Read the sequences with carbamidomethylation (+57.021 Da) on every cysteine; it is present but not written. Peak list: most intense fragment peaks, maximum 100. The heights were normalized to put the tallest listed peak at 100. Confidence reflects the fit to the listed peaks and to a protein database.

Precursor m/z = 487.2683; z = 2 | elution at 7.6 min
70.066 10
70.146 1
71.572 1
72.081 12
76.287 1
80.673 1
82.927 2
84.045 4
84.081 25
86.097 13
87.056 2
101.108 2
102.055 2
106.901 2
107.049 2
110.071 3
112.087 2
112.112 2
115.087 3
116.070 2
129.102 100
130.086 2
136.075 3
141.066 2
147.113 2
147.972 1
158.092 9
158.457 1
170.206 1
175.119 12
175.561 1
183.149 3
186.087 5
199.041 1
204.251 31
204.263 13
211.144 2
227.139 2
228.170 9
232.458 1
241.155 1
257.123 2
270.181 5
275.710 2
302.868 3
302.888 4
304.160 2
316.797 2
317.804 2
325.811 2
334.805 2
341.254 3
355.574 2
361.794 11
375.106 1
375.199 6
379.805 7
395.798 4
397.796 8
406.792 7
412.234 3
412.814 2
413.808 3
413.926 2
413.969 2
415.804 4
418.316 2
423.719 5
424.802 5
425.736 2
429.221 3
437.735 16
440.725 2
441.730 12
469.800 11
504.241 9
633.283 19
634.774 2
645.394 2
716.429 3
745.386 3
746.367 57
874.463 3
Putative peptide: KVEIEAER (60%); alternatively KVIEEAER (35%)
The peaks leave doubt about the order of one residue pair.
Observed mass: 972.522 Da
Matched peaks (first sequence): y1 (175.119) | y2 (304.160) | y3 (375.199) | y4 (504.241) | y6 (746.367) | b2 (228.170) | y1-NH3 (158.092) | b2-NH3 (211.144) | b4-NH3^2 (227.139) | a1 (101.108) | immonium V (72.081) | immonium E-H2O (84.045) | immonium K-NH3 (84.081) | immonium L/I (86.097) | immonium E (102.055) | immonium R-NH3 (112.087)

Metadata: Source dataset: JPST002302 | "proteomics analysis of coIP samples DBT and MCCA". Taxonomy: Mus musculus. Recorded for this sample: treatment: IgG control pull-down. Protease for the digest: trypsin. Data were collected with HCD fragmentation on Q Exactive.